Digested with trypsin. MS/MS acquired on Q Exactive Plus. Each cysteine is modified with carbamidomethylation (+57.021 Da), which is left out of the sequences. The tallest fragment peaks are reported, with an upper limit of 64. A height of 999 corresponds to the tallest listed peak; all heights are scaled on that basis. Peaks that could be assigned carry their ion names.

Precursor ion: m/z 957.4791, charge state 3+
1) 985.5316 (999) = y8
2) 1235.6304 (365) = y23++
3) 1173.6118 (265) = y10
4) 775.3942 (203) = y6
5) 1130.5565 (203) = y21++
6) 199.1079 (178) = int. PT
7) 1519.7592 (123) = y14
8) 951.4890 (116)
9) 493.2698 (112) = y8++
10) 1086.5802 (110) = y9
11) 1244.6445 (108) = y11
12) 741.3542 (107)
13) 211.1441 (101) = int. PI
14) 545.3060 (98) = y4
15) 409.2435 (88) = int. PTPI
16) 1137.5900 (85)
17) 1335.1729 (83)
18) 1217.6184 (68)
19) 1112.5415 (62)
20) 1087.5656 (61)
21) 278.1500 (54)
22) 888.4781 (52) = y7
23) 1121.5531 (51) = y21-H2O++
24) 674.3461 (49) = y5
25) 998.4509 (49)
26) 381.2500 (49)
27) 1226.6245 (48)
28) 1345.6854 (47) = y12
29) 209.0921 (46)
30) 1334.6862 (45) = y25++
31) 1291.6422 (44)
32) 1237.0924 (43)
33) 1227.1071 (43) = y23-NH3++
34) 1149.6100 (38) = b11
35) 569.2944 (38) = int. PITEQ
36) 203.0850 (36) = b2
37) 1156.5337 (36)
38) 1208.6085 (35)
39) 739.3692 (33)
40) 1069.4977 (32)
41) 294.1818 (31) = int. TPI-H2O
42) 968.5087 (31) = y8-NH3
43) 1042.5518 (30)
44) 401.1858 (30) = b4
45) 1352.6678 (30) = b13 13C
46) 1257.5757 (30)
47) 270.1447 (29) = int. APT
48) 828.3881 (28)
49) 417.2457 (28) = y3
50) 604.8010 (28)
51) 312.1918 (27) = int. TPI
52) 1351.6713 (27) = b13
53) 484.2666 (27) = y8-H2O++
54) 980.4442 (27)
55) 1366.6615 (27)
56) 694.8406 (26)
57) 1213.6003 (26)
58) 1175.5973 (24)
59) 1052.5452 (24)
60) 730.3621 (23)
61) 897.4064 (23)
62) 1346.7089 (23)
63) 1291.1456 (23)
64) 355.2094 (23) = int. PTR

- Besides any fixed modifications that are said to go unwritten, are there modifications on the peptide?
  No reportable modification.

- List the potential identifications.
  MAPTPIPTRSPSDSSTASTPITEQIER (very high)

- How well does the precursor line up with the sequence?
  The calculated m/z equals 957.4782; accordingly, the error equals +0.9 ppm.

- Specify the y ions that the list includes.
  y3, y4, y5, y6, y7, y8, y9, y10, y11, y12, y14, y21, y23 and y25.